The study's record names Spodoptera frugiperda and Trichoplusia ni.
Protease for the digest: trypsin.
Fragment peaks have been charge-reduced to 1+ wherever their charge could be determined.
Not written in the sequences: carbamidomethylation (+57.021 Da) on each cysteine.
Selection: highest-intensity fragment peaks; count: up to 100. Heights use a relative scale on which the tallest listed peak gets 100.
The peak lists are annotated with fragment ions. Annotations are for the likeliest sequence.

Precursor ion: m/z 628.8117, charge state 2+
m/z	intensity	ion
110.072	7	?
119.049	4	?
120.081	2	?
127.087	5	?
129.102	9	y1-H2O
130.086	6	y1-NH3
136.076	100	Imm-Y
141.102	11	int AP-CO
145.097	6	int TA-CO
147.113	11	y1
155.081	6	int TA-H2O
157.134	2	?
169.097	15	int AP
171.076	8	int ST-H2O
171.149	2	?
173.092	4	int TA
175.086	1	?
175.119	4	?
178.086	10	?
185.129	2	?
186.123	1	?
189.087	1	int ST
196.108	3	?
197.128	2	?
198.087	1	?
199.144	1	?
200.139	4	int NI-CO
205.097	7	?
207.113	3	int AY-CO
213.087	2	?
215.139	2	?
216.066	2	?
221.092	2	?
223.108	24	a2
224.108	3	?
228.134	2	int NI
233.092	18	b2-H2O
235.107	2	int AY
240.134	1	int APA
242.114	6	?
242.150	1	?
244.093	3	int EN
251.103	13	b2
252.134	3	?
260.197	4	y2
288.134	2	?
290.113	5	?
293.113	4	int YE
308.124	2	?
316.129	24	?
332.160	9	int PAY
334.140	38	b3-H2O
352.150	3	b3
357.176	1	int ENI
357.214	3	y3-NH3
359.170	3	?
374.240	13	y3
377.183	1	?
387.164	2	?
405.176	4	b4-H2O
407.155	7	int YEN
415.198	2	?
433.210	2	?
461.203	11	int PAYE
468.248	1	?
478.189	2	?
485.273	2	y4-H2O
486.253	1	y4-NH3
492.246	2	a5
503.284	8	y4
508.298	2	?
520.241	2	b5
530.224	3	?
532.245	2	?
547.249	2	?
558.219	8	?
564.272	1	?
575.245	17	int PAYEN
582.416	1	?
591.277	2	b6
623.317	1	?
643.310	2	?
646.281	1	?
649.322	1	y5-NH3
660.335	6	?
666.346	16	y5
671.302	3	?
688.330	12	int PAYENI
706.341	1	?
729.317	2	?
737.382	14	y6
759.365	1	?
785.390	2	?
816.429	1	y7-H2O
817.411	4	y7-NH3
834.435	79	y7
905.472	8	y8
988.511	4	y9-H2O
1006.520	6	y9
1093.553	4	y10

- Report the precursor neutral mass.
  1255.609 Da, which is the difference m/z − 1.00728 multiplied by 2.

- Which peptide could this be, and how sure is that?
  1. YSTAPAYENIK 99%

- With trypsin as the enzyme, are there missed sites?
  No missed sites.

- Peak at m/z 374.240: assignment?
  The peak at m/z 374.240 is assigned to y3, which represents the last 3 residues (NIK), charge 1+.